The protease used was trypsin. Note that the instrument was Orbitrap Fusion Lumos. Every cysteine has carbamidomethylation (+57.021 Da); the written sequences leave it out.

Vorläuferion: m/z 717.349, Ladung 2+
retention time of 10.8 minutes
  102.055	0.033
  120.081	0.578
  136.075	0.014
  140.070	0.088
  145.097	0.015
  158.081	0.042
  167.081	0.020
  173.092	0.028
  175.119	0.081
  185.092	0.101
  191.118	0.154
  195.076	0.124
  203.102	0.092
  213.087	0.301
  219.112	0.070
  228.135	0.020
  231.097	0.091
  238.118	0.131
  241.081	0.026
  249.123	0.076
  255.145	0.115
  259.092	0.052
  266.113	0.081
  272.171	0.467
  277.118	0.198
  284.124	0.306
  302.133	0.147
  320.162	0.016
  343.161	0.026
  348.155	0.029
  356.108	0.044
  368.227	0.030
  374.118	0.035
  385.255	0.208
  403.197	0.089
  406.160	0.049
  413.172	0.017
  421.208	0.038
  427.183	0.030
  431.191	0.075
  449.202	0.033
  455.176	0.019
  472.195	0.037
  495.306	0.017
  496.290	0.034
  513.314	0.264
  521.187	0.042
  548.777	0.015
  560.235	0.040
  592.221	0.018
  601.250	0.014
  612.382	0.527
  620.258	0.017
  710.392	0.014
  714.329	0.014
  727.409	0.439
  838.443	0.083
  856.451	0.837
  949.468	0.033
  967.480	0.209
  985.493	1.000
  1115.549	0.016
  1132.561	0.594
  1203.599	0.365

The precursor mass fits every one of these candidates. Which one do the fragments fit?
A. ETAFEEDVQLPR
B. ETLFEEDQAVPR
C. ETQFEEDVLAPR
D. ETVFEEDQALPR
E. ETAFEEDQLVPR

ETAFEEDVQLPR (A). Match counts for b and y ions: 13 for A, 4 for B, 4 for C, 5 for D and 11 for E.

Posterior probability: 99%
Annotated peaks: 175.119 -> y1 | 272.171 -> y2 | 385.255 -> y3 | 513.314 -> y4 | 612.382 -> y5 | 727.409 -> y6 | 856.451 -> y7 | 985.493 -> y8 | 1132.561 -> y9 | 1203.599 -> y10 | 231.097 -> b2 | 302.133 -> b3 | 449.202 -> b4 | 255.145 -> y2-NH3 | 368.227 -> y3-NH3 | 495.306 -> y4-H2O | 496.290 -> y4-NH3 | 838.443 -> y7-H2O | 967.480 -> y8-H2O | 213.087 -> b2-H2O | 284.124 -> b3-H2O | 431.191 -> b4-H2O | 560.235 -> b5-H2O | 102.055 -> a1 | 203.102 -> a2 | 421.208 -> a4 | 145.097 -> TA-CO internal | 173.092 -> TA internal | 191.118 -> AF-CO internal | 219.112 -> AF internal | 228.135 -> VQ internal | 241.081 -> EE-H2O internal | 249.123 -> FE-CO internal | 259.092 -> EE internal | 277.118 -> FE internal | 320.162 -> TAF internal | 343.161 -> DVQ internal | 348.155 -> AFE internal | 356.108 -> EED-H2O internal | 374.118 -> EED internal | 406.160 -> FEE internal | 521.187 -> FEED internal | 120.081 -> imm. F